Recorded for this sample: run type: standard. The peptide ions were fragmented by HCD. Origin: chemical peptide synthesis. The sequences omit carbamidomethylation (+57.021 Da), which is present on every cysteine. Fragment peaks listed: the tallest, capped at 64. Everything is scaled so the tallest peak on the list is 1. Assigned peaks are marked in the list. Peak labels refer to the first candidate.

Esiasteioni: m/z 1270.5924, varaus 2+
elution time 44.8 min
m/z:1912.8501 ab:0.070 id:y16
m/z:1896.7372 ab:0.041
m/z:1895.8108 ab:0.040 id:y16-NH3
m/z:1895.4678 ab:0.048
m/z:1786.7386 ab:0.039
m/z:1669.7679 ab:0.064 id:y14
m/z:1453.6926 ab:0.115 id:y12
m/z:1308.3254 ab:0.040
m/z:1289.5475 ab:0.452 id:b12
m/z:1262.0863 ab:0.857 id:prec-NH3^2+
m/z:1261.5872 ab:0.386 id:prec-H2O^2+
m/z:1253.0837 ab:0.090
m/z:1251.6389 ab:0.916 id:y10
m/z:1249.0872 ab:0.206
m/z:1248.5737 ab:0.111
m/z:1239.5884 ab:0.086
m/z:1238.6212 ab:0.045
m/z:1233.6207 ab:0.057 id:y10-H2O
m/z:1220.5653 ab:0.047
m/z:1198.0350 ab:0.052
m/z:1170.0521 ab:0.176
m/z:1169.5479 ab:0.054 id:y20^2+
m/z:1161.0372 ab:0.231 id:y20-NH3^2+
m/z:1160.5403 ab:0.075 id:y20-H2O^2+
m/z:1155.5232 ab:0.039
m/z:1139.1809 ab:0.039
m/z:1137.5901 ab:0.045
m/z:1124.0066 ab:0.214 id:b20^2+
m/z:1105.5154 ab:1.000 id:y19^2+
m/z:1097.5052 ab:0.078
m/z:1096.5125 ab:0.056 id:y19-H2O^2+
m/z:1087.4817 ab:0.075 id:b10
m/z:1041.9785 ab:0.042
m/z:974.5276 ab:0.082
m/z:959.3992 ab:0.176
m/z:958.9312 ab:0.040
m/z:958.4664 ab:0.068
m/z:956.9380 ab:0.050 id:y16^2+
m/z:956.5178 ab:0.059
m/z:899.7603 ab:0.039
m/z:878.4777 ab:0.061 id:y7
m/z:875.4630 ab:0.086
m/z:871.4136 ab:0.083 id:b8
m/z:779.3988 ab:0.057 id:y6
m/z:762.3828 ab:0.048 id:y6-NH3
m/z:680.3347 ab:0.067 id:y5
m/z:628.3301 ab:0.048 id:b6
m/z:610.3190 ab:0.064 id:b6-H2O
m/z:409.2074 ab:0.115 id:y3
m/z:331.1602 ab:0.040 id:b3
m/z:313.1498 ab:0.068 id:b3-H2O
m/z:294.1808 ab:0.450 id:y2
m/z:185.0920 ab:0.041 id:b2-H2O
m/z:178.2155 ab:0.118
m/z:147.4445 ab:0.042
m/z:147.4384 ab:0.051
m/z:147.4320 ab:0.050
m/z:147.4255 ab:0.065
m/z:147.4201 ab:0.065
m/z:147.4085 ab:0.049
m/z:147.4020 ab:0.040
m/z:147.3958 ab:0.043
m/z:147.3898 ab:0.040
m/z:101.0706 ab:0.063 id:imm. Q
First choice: TTQPSINESESDPFEVVRDDFK (secure, 99%)
Modified residues: none | Precursor mass error: -0.5 ppm | Explained intensity: 72% | Bonds covered: 11 of 21